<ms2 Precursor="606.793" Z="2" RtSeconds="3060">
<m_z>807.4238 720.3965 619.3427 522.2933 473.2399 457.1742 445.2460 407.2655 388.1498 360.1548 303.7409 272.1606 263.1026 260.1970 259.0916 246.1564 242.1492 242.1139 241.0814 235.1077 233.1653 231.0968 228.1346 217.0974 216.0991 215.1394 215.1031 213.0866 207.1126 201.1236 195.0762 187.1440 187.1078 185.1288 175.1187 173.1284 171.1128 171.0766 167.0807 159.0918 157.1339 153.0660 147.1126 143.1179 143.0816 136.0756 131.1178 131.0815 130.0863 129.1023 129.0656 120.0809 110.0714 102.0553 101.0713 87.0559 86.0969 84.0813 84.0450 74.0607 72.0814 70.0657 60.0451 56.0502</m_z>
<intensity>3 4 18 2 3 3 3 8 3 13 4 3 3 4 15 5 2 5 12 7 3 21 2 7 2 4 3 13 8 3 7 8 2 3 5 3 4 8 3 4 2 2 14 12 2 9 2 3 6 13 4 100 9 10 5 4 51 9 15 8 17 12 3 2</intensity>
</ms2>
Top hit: EEFSTPDFIK
How sure: 99%
Formula: C56H81N11O19
Intensity explained: 70%
Backbone bonds with an ion: 8 of 9
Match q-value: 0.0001
Precursor neutral mass: 1211.571 Da
Marked peaks: 147.11: y1 | 260.20: y2 | 407.27: y3 | 522.29: y4 | 619.34: y5 | 720.40: y6 | 807.42: y7 | 259.09: b2 | 129.10: y1-H2O | 130.09: y1-NH3 | 241.08: b2-H2O | 388.15: b3-H2O | 102.06: a1 | 231.10: a2 | 207.11: internal FS-CO | 213.09: internal PD | 217.10: internal FS-H2O | 235.11: internal FS | 263.10: internal DF | 360.15: internal PDF | 473.24: internal PDFI | 60.05: imm S | 70.07: imm P | 74.06: imm T | 84.05: imm E-H2O | 84.08: imm K-NH3 | 86.10: imm L/I | 120.08: imm F

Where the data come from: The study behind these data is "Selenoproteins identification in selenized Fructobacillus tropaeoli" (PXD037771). Biological source: Fructobacillus tropaeoli. Protein cleavage by trypsin. Peptides were fragmented with HCD and the spectra were recorded on Q Exactive HF.